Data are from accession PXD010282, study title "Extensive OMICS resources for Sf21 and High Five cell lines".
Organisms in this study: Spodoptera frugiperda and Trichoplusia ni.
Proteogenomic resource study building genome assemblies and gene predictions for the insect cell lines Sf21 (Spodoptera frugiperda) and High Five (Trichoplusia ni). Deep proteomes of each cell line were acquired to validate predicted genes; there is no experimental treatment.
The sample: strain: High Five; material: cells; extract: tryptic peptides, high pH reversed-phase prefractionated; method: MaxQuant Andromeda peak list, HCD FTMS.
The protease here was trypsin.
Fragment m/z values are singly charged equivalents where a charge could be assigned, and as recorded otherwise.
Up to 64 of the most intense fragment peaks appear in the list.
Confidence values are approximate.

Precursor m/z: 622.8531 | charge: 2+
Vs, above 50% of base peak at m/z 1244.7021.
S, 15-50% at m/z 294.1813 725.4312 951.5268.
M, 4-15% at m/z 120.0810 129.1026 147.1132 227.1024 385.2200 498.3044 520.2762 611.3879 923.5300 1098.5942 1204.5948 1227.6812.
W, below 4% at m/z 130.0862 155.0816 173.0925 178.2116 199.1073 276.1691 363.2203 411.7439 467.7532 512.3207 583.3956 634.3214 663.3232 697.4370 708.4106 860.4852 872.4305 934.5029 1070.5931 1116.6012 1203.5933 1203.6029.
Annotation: 147.1132 y1; 294.1813 y2; 520.2762 y4; 634.3214 y5; 860.4852 y7; 385.2200 b3; 498.3044 b4; 611.3879 b5; 725.4312 b6; 363.2203 b6^2; 411.7439 b7^2; 951.5268 b8; 1098.5942 b9; 129.1026 y1-18; 130.0862 y1-17; 276.1691 y2-18; 1070.5931 y9-18; 708.4106 b6-17; 934.5029 b8-17; 467.7532 b8-17^2; 583.3956 a5; 697.4370 a6; 923.5300 a8; 1244.7021 p; 199.1073 internal PE-28; 227.1024 internal PE; 120.0810 imm(F)
Likeliest peptide: RIDLINPEFK
Match probability: 0.99
Mods: none
Chemical formula: C57H93N15O16
Mass error: -0.7 ppm
Share of listed intensity explained: 92%
Bonds covered: 7 of 9
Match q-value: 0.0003
Precursor neutral mass: 1243.692 Da